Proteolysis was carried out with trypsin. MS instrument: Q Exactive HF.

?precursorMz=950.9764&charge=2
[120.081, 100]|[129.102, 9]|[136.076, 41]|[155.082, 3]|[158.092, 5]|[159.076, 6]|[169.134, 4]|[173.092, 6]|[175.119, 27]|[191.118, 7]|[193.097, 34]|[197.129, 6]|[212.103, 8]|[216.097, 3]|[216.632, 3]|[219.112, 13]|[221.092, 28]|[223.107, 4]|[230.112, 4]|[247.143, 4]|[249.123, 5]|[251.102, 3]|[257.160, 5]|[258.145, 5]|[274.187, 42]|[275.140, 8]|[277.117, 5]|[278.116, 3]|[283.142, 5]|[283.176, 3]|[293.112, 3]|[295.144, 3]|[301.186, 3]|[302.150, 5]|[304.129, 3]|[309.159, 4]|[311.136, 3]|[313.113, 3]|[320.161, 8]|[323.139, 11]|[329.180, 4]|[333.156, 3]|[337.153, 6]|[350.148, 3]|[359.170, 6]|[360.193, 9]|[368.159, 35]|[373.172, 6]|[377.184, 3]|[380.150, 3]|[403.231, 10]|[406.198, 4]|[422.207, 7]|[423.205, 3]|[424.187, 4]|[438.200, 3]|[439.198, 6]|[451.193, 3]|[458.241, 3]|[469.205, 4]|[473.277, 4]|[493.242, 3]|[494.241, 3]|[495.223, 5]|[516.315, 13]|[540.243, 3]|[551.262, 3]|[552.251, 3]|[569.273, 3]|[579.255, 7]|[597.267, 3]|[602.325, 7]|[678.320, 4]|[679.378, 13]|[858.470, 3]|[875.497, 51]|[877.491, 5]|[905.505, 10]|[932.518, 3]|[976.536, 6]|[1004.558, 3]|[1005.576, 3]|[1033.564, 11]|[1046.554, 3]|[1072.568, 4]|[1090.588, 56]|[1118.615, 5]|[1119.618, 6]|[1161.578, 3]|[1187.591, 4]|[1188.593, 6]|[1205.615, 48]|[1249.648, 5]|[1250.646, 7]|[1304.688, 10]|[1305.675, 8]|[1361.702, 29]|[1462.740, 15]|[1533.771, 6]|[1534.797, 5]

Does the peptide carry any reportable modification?
None to report.

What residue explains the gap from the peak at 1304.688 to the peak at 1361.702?
A gap of 57.014 fits glycine (G), residue mass 57.021.

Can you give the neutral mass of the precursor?
The expression (m/z − 1.00728) × 2 evaluates to 1899.938 Da.

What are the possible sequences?
GYFATGVDGGTPVYLEVR
Probability: 99%

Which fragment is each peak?
* 120.081 = Imm-F
* 136.076 = Imm-Y
* 155.082 = int AT-H2O
* 158.092 = y1-NH3
* 159.076 = int TG
* 169.134 = int PV-CO
* 173.092 = int AT
* 175.119 = y1
* 191.118 = int FA-CO
* 193.097 = a2
* 197.129 = int PV
* 212.103 = int ATG-H2O
* 216.097 = int GGT
* 219.112 = int FA
* 221.092 = b2
* 230.112 = int ATG
* 257.160 = y2-NH3
* 258.145 = int TGV
* 274.187 = y2
* 302.150 = int FAT-H2O
* 320.161 = int FAT
* 329.180 = int ATGV
* 350.148 = b3-H2O
* 360.193 = int PVY
* 368.159 = b3
* 373.172 = int TGVD
* 377.184 = int FATG
* 403.231 = y3
* 406.198 = int YLE
* 439.198 = b4
* 473.277 = int PVYL
* 516.315 = y4
* 540.243 = b5
* 569.273 = a6
* 579.255 = b6-H2O
* 597.267 = b6
* 678.320 = b7-H2O
* 679.378 = y5
* 858.470 = y7-NH3
* 875.497 = y7
* 976.536 = y8
* 1033.564 = y9
* 1072.568 = y10-H2O
* 1090.588 = y10
* 1187.591 = y11-H2O
* 1188.593 = y11-NH3
* 1205.615 = y11
* 1304.688 = y12
* 1361.702 = y13
* 1462.740 = y14
* 1533.771 = y15